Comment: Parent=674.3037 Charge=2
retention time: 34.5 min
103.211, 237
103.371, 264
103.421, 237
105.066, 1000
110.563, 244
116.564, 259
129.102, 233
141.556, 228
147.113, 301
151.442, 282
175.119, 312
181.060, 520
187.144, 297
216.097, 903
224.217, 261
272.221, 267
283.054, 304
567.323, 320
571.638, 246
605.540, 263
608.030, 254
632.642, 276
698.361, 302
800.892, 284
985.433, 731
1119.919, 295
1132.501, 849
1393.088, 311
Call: SQFGDDMTYKR
Estimated confidence: 99%
Molecular formula: C57H86N16O20S
Precursor mass error: +0.3 ppm
Bonds covered: 5 of 10
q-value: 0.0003
From protein: UDP-glucuronosyltransferase (UGT1A1, A0A671XNX3)
Protein positions: 235-245
Taxon: Sparus aurata
Peaks accounted for:
103.211, 237 = none
103.371, 264 = none
103.421, 237 = none
105.066, 1000 = none
110.563, 244 = none
116.564, 259 = none
129.102, 233 = none
141.556, 228 = none
147.113, 301 = none
151.442, 282 = none
175.119, 312 = y1
181.060, 520 = none
187.144, 297 = none
216.097, 903 = b2
224.217, 261 = none
272.221, 267 = none
283.054, 304 = none
567.323, 320 = y4
571.638, 246 = none
605.540, 263 = none
608.030, 254 = none
632.642, 276 = none
698.361, 302 = y5
800.892, 284 = none
985.433, 731 = y8
1119.919, 295 = none
1132.501, 849 = y9
1393.088, 311 = none

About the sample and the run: Derived from Sparus aurata. Sample details: material: liver; trial: overcrowding; time: 54 days. The digestion used trypsin. The data come from Q Exactive.